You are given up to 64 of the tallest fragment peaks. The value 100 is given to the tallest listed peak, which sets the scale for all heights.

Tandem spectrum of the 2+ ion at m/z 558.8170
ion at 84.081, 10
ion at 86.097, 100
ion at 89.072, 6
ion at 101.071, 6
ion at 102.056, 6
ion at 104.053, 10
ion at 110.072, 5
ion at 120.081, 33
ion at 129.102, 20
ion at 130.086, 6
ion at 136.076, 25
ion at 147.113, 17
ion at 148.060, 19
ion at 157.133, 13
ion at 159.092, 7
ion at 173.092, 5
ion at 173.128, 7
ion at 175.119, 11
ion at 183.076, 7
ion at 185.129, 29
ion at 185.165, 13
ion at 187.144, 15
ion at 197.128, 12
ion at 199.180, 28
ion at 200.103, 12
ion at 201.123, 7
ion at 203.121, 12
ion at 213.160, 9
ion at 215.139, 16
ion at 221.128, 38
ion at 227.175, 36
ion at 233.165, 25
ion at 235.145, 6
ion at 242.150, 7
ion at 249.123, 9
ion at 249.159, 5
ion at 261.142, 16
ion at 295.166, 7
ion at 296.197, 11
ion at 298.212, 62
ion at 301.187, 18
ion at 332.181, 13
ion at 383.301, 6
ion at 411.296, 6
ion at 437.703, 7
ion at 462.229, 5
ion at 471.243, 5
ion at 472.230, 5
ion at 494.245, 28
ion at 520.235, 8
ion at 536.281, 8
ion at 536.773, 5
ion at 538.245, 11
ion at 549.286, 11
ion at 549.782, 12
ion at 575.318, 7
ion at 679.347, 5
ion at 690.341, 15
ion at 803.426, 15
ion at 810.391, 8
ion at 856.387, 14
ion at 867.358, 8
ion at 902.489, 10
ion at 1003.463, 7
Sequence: LTVLDLSNNK, probability 99%
Elemental formula: C48H85N13O17
Monoisotopic mass: 1115.6186 Da
Bonds covered: 6 of 9
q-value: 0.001
Protein match: B3/B4 tRNA-binding domain-containing protein (PSYICH_LOCUS12357, A0A9P0D7X6)
Protein's organism: Psylliodes chrysocephalus
Measured neutral mass: 1115.619 Da
Order not fixed by the main ion series: L1-T2, S7-N9
Assigned peaks:
y1	147.113
y4	462.229
y5	575.318
y6	690.341
y7	803.426
y8	902.489
b2	215.139
y1-H2O	129.102
y1-NH3	130.086
b2-H2O	197.128
b3-H2O	296.197
a2	187.144
immonium K-NH3	84.081
immonium L/I	86.097

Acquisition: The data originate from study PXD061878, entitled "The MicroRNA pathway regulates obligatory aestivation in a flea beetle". The material is from Psylliodes chrysocephalus. Experimental condition: material: whole body, adult females (pool of 4). For digestion, trypsin was used. Instrument used: Q Exactive. Fragmentation used: HCD.